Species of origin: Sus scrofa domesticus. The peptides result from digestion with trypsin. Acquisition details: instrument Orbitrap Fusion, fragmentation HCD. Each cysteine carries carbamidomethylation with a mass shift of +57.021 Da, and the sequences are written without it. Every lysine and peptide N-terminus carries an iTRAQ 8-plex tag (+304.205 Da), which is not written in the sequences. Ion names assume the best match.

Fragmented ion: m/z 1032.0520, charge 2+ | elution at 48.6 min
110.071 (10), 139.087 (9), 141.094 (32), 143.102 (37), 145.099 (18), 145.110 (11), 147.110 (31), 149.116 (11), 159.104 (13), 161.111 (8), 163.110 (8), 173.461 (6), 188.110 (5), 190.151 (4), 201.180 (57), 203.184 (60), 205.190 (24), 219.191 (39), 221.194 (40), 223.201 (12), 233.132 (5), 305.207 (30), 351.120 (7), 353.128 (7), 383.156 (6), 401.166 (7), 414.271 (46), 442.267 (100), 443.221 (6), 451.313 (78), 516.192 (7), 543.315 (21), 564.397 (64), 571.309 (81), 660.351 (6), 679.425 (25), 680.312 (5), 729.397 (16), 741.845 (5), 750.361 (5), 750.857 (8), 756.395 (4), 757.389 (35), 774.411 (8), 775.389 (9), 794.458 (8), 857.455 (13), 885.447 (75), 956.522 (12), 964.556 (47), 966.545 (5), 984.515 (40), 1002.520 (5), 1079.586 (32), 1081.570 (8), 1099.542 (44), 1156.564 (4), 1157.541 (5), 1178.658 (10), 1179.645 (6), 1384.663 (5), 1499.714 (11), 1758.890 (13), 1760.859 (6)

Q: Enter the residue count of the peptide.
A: Its length is 12 residues.

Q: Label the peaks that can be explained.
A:
- 451.313: y1 +K
- 564.397: y2 +I
- 679.425: y3 +D
- 794.458: y4 +D
- 964.556: y6 +GL
- 1079.586: y7 +N(deam)
- 1178.658: y8 +V
- 442.267: b1 +H
- 571.309: b2 +E
- 757.389: b3 +W
- 885.447: b4 +Q
- 984.515: b5 +V
- 1099.542: b6 +N(deam)
- 1156.564: b7 +G
- 1384.663: b9 +LD
- 1499.714: b10 +D
- 750.361: b10++
- 741.845: b10-NH3++
- 414.271: a1
- 543.315: a2
- 729.397: a3
- 857.455: a4
- 956.522: a5
- 401.166: internal N(deam)GLD
- 110.071: H immonium
- 750.857: b10++ M+1

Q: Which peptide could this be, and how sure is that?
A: HEWQVN(deam)GLDDIK - 99%

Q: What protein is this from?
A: Cofilin-2 (CFL2, Q5G6V9), residues 133 to 144.

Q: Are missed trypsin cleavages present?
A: None.

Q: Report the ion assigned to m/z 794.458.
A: The peak at m/z 794.458 is y4: the last 4 residues (DDIK), charge 1+.